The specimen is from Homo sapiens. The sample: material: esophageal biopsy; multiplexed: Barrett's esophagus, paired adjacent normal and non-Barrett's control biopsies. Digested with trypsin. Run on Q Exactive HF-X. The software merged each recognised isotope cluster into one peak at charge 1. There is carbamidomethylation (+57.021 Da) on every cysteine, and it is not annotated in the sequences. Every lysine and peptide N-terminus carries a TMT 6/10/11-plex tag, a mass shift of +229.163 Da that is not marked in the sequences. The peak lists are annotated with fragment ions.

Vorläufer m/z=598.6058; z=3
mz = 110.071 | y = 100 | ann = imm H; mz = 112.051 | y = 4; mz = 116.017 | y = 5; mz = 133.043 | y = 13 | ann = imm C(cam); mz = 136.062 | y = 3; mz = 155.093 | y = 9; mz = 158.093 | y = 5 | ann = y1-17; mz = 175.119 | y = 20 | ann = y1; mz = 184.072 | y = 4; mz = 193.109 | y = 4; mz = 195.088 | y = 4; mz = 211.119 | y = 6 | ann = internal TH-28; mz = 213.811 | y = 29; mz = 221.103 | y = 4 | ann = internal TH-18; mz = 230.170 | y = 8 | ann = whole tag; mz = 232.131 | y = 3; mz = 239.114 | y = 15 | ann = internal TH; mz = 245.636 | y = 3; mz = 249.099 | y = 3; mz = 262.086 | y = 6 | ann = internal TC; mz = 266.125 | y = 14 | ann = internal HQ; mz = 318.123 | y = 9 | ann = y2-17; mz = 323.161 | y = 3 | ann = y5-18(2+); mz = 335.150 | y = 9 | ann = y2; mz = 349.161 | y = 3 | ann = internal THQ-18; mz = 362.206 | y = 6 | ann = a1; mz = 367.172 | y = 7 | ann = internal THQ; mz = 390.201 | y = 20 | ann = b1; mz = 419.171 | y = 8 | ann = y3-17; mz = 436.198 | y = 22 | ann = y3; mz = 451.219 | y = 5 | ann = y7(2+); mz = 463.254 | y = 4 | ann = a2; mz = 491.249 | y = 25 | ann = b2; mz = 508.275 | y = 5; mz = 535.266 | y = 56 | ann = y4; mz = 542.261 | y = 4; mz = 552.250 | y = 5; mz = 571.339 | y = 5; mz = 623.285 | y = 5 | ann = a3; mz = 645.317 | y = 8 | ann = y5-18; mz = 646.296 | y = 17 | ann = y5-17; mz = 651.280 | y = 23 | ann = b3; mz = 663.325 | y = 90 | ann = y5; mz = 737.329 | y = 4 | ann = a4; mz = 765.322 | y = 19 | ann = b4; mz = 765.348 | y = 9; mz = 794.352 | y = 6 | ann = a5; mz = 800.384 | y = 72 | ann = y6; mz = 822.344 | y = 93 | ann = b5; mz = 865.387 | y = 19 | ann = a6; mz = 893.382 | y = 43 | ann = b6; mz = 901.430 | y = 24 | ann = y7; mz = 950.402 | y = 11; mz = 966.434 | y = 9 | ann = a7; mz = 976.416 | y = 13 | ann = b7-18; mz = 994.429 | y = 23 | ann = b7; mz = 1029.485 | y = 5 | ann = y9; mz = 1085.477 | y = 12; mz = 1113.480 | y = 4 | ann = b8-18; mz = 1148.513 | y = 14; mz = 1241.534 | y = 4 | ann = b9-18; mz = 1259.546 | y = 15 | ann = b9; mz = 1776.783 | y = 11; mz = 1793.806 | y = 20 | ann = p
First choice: CTCNGATHQVTCR
Assignment confidence: near certain
Competing matches: n/a
Monoisotopic mass: 1792.7970 Da | Precursor error: -0.8 ppm | Explained intensity: 86% | Bond coverage: 12 of 12 | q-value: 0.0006